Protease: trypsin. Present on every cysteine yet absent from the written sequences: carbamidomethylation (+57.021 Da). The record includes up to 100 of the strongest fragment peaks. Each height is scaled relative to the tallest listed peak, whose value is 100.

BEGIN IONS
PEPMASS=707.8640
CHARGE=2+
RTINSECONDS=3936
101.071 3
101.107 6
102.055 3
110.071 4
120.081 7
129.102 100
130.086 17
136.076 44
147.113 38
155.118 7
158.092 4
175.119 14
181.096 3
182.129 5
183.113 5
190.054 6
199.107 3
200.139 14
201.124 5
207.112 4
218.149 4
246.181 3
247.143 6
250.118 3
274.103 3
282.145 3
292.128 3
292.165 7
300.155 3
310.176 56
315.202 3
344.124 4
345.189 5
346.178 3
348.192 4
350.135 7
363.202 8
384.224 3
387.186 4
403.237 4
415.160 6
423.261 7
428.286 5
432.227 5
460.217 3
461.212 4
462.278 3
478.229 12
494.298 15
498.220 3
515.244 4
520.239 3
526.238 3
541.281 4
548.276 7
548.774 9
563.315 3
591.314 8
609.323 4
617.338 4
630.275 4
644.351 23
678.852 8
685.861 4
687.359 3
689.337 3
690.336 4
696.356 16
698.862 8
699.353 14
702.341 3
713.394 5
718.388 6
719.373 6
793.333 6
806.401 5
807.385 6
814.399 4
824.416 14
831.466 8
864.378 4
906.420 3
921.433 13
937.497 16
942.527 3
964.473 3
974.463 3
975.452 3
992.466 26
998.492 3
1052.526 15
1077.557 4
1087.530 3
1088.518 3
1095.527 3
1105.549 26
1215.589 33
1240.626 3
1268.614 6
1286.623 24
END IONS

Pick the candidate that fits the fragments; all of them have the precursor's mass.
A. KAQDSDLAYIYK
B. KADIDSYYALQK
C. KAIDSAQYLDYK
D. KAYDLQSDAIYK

Best fit: D
Looking at matched b and y ions, we get 10 for A, 5 for B, 7 for C and 21 for D.

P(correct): 0.99
Fragment ions: 101.071 [Q immonium] | 101.107 [a1] | 129.102 [y1-18] | 130.086 [y1-17] | 136.076 [Y immonium] | 147.113 [y1] | 182.129 [b2-18] | 183.113 [b2-17] | 200.139 [b2] | 274.103 [int. SDA] | 292.165 [y2-18] | 300.155 [int. DAI] | 310.176 [y2] | 345.189 [b3-18] | 346.178 [b3-17] | 348.192 [int. AIY] | 350.135 [int. AYD] | 363.202 [b3] | 387.186 [int. SDAI] | 423.261 [y3] | 460.217 [b4-18] | 478.229 [b4] | 494.298 [y4] | 520.239 [int. YDLQ] | 563.315 [a5] | 591.314 [b5] | 609.323 [y5] | 696.356 [y6] | 698.862 [parent-18^2] | 699.353 [parent-17^2] | 702.341 [b6-17] | 719.373 [b6] | 806.401 [b7] | 807.385 [y7-17] | 824.416 [y7] | 921.433 [b8] | 937.497 [y8] | 964.473 [a9] | 974.463 [b9-18] | 992.466 [b9] | 1052.526 [y9] | 1077.557 [a10] | 1087.530 [b10-18] | 1088.518 [b10-17] | 1105.549 [b10] | 1215.589 [y10] | 1240.626 [a11] | 1268.614 [b11] | 1286.623 [y11]